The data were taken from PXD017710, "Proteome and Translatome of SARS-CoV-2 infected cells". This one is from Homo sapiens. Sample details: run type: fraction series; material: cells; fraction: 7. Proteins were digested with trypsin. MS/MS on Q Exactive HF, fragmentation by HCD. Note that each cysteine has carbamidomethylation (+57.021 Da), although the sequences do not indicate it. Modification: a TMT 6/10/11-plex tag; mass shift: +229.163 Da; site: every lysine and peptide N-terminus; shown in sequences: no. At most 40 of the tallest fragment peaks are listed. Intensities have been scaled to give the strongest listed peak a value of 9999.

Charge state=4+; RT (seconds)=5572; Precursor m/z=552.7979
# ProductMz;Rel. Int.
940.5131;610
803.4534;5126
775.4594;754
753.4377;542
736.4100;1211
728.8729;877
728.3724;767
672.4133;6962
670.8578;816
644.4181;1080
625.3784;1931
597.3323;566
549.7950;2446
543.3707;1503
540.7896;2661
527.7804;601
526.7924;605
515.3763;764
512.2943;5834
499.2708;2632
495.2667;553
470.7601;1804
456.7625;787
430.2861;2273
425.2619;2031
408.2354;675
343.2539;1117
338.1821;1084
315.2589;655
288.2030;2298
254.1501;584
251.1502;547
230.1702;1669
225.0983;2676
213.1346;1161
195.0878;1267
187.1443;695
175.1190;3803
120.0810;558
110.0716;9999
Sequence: ISIEMHGTLEDQLSHLR - 99%
Modified residues: only the fixed ones | Precursor error: +2.4 ppm | Backbone bonds with an ion: 15 of 16 | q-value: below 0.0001 | Taxon: Homo sapiens | Order not fixed by the main ion series: L9-E10
Identified fragments: 110.0716 H immonium | 672.4133 b4 | 512.2943 y4 | 803.4534 b5 | 175.1190 y1 | 225.0983 SH internal | 540.7896 b8-H2O++ | 499.2708 b7++ | 549.7950 b8++ | 288.2030 y2 | 430.2861 b2 | 425.2619 y3 | 625.3784 y5 | 470.7601 b6++ | 230.1702 cleaved tag | 543.3707 b3 | 195.0878 HG internal | 736.4100 y6-NH3 | 213.1346 y3++ | 343.2539 b1 | 338.1821 LSH internal | 644.4181 a4 | 728.8729 b11++ 13C | 670.8578 b10++ | 728.3724 b11++ | 515.3763 a3 | 775.4594 a5 | 408.2354 y3-NH3 | 315.2589 a1 | 940.5131 b6 | 597.3323 b9-H2O++ | 495.2667 y4-NH3 | 251.1502 HL internal | 753.4377 y6